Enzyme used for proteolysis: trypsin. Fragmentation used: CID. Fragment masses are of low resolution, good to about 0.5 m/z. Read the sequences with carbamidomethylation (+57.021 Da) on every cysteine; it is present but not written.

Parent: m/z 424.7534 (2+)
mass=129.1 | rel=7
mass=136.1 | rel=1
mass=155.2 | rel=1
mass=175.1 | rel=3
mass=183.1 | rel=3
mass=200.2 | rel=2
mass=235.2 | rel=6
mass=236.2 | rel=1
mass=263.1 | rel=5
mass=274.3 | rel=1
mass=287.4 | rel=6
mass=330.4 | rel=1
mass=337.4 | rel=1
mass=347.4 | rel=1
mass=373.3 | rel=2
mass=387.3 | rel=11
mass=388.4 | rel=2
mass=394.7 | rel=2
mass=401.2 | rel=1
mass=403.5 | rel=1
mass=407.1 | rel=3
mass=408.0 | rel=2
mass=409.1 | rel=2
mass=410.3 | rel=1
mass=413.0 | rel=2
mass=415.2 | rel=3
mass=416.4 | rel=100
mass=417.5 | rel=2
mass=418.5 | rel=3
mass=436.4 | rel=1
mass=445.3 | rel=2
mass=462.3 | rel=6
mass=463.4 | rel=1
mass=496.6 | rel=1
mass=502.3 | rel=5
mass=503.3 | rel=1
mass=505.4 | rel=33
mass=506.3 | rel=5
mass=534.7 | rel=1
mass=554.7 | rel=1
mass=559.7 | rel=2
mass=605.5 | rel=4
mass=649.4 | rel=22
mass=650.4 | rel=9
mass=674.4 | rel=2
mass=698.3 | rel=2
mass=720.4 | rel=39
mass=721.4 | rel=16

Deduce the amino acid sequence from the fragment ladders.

For precursor m/z 424.7534 and charge 2+: neutral mass 847.492 Da.

We read the y series from the C-terminus, starting from water plus a proton (19.018):
y1 175.1: +156.1 = R
y3 387.3: +212.2 = a mass that would fit D + P, or L/I + V
y4 502.3: +115.0 = D
y5 649.4: +147.1 = F
y6 720.4: +71.0 = A
Final y -> MH+: 128.1 = K/Q

b ladder as read from the N-terminus, with a proton (1.007) as the base:
b(n) 462.3: +461.3 = a stretch that the mass alone does not identify
b(n) 674.4: +212.1 = a mass that would fit D + P, or L/I + V
Taking water and the last b ion from MH+ leaves 156.1 = R

These steps get as far as (K/Q)AFD<212.1>R, leaving the gaps open.

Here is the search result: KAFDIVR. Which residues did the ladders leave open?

The gap of 212.1 is IV, calculated 212.152.
The peptide's calculated mass is 847.492 Da.

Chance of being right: 99%
Peak identities: y6 720.4 | y5 649.4 | y6 M+1 721.4 | y3 387.3 | y5 M+1 650.4 | b4 462.3 | y4 502.3 | y1 175.1 | b2-NH3 183.1 | y3 M+1 388.4 | b6 674.4 | y4 M+1 503.3 | b4 M+1 463.4